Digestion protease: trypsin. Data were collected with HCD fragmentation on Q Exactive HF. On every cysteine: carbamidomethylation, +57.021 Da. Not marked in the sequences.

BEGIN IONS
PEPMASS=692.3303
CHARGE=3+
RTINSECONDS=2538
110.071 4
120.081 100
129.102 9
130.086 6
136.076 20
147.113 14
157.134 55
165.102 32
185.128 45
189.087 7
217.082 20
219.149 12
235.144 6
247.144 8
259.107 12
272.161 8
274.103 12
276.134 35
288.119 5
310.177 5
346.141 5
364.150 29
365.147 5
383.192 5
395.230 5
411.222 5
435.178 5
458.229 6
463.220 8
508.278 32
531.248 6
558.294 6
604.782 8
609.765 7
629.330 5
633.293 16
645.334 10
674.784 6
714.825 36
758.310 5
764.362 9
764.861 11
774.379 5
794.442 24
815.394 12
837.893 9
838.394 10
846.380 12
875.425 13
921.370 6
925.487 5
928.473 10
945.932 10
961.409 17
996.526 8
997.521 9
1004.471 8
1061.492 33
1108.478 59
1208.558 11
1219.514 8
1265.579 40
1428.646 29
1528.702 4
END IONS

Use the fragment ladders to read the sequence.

Since the precursor at m/z 692.3303 has charge 3+, its neutral mass is 2073.969 Da.

y series (read from the C-terminus; start 19.018, water plus a proton):
y1 147.113: +128.095 = K
y2 310.177: +163.064 = Y
y3 411.222: +101.045 = T
y4 508.278: +97.056 = P
y5 645.334: +137.056 = H
y6 774.379: +129.045 = E
y7 875.425: +101.046 = T
y8 1004.471: +129.046 = E
y9 1061.492: +57.021 = G
y10 1208.558: +147.066 = F
y11 1265.579: +57.021 = G
y12 1428.646: +163.067 = Y
What is left from the last y ion to MH+: 646.33 = a gap, left open

Starting from a proton (1.007), the b series reads from the N-terminus:
b2 185.128: +184.121 = a gap that could be A + L/I
b3 272.161: +87.033 = S

From b 272.161, y 1428.646 and the neutral mass: 375.18 = a gap, left open

That gives <184.121>S<375.18>YGFGETEHPTYK; these steps do not settle the rest.

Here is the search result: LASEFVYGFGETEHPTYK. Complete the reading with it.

184.121 = LA (calculated 184.121)
375.18 = EFV (calculated 375.179)
The peptide's calculated mass is 2073.968 Da.

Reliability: almost certain
Labelled peaks:
| m/z | ion |
|---|---|
| 120.081 | immonium F |
| 157.134 | a_2 |
| 185.128 | b_2 |
| 1265.579 | y_11 |
| 714.825 | y_12^2 |
| 1061.492 | y_9 |
| 508.278 | y_4 |
| 364.150 | SEF internal |
| 1428.646 | y_12 |
| 136.076 | immonium Y |
| 217.082 | SE internal |
| 633.293 | y_11^2 |
| 147.113 | y_1 |
| 875.425 | y_7 |
| 219.149 | FV-CO internal |
| 1208.558 | y_10 |
| 764.861 | y_13^2+i |
| 838.394 | y_14^2+i |
| 945.932 | y_16^2 |
| 645.334 | y_5 |
| 764.362 | y_13^2 |
| 129.102 | y_1-H2O |
| 837.893 | y_14^2 |
| 272.161 | b_3 |
| 463.220 | SEFV internal |
| 604.782 | y_10^2 |
| 1004.471 | y_8 |
| 247.144 | FV internal |
| 189.087 | SE-CO internal |
| 531.248 | y_9^2 |
| 130.086 | y_1-NH3 |
| 383.192 | b_4-H2O |
| 288.119 | ASE internal |
| 346.141 | SEF-H2O internal |
| 629.330 | b_6-H2O |
| 310.177 | y_2 |
| 774.379 | y_6 |
| 411.222 | y_3 |
| 110.071 | immonium H |